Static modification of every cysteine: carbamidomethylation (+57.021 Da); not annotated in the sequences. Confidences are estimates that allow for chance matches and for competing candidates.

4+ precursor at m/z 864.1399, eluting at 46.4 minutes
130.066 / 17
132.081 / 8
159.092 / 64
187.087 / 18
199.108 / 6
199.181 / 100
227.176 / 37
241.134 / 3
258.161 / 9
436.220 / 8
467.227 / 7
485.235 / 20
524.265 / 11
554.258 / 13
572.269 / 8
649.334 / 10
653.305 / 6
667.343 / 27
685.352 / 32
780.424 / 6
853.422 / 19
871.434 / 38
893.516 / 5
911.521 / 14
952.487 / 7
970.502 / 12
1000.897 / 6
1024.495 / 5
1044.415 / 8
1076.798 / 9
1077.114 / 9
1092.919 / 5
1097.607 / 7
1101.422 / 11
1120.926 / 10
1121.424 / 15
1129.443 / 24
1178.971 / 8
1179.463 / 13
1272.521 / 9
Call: LIPTGTQSLWVGNSDEDEEQDDKNEEWYR (90%)
Modified residues: none; Elemental formula: C148H217N39O57; Source protein: Ankyrin repeat domain-containing protein 49 (ANKRD49, Q8WVL7); Taxon: Homo sapiens; Stretches of unproven order: P3-L9, G12-D22, K23-E25, W27-R29
Fragment matches:
130.066 / 17 = ?
132.081 / 8 = ?
159.092 / 64 = Imm-W
187.087 / 18 = ?
199.108 / 6 = int PT
199.181 / 100 = a2
227.176 / 37 = b2
241.134 / 3 = ?
258.161 / 9 = ?
436.220 / 8 = ?
467.227 / 7 = ?
485.235 / 20 = int PTGTQ
524.265 / 11 = y3
554.258 / 13 = ?
572.269 / 8 = int PTGTQS
649.334 / 10 = ?
653.305 / 6 = y4
667.343 / 27 = ?
685.352 / 32 = ?
780.424 / 6 = b8-H2O
853.422 / 19 = ?
871.434 / 38 = ?
893.516 / 5 = b9-H2O
911.521 / 14 = b9
952.487 / 7 = ?
970.502 / 12 = ?
1000.897 / 6 = ?
1024.495 / 5 = y7
1044.415 / 8 = ?
1076.798 / 9 = ?
1077.114 / 9 = ?
1092.919 / 5 = ?
1097.607 / 7 = b10
1101.422 / 11 = ?
1120.926 / 10 = y18-NH3++
1121.424 / 15 = y18-NH3++ isotope
1129.443 / 24 = y18++
1178.971 / 8 = y19++
1179.463 / 13 = y19++ isotope
1272.521 / 9 = ?

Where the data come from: The sample under study is from Homo sapiens. How were the ions fragmented? By HCD.